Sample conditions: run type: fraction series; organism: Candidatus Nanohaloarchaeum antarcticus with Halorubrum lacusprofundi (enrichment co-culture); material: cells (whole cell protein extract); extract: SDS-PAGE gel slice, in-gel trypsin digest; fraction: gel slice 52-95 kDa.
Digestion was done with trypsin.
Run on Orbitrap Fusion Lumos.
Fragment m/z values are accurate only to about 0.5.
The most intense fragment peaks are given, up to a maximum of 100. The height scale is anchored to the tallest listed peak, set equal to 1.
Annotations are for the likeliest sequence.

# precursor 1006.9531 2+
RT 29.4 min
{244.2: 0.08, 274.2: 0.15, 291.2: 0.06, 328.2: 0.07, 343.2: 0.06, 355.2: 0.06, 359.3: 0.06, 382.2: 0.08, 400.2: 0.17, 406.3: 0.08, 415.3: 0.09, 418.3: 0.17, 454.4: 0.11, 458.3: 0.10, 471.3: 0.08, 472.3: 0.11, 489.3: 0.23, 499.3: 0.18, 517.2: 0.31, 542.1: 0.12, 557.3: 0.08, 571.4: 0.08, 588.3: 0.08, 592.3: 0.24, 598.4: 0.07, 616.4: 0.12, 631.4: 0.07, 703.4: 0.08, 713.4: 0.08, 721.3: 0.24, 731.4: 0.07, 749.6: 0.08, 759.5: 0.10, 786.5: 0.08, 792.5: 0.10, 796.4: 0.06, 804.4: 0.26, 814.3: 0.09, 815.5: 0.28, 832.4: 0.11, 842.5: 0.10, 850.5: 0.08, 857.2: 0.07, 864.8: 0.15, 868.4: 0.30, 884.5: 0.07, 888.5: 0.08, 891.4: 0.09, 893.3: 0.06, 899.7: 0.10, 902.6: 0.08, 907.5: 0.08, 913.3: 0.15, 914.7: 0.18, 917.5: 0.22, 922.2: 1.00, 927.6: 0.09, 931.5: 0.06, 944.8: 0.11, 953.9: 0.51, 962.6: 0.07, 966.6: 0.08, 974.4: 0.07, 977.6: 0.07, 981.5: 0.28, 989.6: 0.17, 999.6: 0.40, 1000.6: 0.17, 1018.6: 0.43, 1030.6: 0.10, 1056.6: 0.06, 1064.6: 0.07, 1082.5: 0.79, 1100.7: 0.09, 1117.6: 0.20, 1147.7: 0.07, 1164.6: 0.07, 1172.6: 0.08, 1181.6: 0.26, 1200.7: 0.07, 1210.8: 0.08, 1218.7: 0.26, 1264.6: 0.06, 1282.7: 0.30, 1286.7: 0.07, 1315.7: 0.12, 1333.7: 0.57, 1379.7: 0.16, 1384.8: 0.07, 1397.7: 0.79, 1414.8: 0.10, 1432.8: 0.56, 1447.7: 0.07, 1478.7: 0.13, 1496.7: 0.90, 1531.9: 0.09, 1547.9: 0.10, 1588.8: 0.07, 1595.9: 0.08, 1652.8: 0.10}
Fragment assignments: y3 +GSK (291.2), y4 +D (406.3), y6 +GE (592.3), y7 +E (721.3), y8 +M[+15.9949] (868.4), y9 +L (981.5), y10 +T (1082.5), y11 +V (1181.6), y12 +T (1282.7), y13 +D (1397.7), y14 +V (1496.7), y15 +V (1595.9), y16 +G (1652.8), b5 (418.3), b6 +V (517.2), b7 +V (616.4), b8 +D (731.4), b9 +T (832.4), b10 +V (931.5), b15 (1478.7), y10-H2O (1064.6), y11-NH3 (1164.6), y12-H2O (1264.6), b4-H2O (343.2), b5-H2O (400.2), b6-H2O (499.3), b7-H2O (598.4), b8-H2O (713.4), b9-H2O (814.3), a6 (489.3), a7 (588.3), a9 (804.4), a12 (1117.6), b3 or y3-NH3 (274.2), a8 or y7-H2O (703.4)
Match: SGESGVVDTVTLM[+15.9949]EGEDGSK 0.99
Formula: C80H133N21O37S | Share of listed intensity explained: 44% | Backbone bonds with an ion: 14 of 19 | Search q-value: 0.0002 | Stretches of unproven order: S1-S4, G18-K20